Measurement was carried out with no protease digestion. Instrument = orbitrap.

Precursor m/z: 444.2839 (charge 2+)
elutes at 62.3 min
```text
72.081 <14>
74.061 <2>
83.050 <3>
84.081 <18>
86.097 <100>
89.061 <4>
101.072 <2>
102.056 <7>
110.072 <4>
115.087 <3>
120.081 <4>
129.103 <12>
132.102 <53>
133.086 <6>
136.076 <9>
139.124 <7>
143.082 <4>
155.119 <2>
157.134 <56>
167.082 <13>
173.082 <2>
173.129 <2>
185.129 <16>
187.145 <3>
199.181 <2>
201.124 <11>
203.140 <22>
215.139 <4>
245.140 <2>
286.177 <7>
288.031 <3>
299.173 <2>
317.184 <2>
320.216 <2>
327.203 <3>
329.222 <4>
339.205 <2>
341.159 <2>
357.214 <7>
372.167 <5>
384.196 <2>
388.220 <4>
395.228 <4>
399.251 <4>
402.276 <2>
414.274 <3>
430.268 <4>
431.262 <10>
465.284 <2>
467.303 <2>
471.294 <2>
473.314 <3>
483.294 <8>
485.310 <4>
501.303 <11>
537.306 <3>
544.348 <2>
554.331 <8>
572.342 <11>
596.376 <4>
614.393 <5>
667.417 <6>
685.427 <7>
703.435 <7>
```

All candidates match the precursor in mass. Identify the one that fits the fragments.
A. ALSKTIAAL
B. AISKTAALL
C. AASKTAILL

A

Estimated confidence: 99%
Interpreted peaks: 86.097 immonium L/I | 157.134 a2 | 132.102 y1 | 203.140 y2 | 84.081 immonium K-NH3 | 185.129 b2 | 201.124 int LS | 501.303 b5 | 483.294 b5-H2O | 685.427 b7 | 703.435 y7 | 357.214 int TIAA | 286.177 int TIA | 667.417 b7-H2O | 614.393 b6 | 430.268 int LSKT | 143.082 int AA | 329.222 int LSK | 215.139 int TI | 596.376 b6-H2O | 115.087 int AA-CO | 187.145 int TI-CO | 414.274 int KTIA | 74.061 immonium T | 299.173 int SKT-H2O | 317.184 int SKT | 173.129 int LS-CO